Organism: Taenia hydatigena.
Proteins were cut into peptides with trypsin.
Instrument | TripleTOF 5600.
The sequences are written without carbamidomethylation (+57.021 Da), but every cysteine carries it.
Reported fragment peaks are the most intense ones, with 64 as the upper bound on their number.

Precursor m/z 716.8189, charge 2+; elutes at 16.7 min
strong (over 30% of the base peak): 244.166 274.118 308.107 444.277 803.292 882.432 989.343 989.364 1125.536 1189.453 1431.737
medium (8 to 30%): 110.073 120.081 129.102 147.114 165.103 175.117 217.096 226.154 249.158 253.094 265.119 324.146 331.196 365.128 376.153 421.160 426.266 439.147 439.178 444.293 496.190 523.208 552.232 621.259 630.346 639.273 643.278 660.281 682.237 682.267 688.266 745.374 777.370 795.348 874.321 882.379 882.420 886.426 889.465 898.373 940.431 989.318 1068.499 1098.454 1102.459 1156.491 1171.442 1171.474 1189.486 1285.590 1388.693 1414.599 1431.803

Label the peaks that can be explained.
147.114 [y1 +K], 244.166 [y2 +P], 331.196 [y3 +S], 444.277 [y4 +L], 630.346 [y6 +AD], 745.374 [y7 +D], 882.432 [y8 +H], 1068.499 [y9 +W], 1125.536 [y10 +G], 643.278 [y11(2+) +C], 308.107 [b2 +FC], 365.128 [b3 +G], 688.266 [b5 +WH], 803.292 [b6 +D], 874.321 [b7 +A], 989.364 [b8 +D], 1102.459 [b9 +L], 1189.486 [b10 +S], 129.102 [y1-H2O], 226.154 [y2-H2O], 426.266 [y4-H2O], 1171.474 [b10-H2O], 253.094 [int. HD], 324.146 [int. WH], 110.073 [immonium H], 120.081 [immonium F]

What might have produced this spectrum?
FCGWHDADLSPK
Confidence: near certain, 99%
Runners-up: none

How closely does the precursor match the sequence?
Using the theoretical m/z of 716.8193, one obtains an error of -0.6 ppm.

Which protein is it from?
phosphoglycerate mutase (2,3-diphosphoglycerate-dependent) (TcWFU_007408, A0ABR4QSC0, Taenia crassiceps), residues 23 to 34; the same sequence is also encoded elsewhere (other genes: 1).

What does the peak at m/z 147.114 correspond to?
m/z 147.114 corresponds to y1, i.e. the last residue (K), charge 1+.

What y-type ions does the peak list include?
y1, y2, y3, y4, y6, y7, y8, y9, y10 and y11.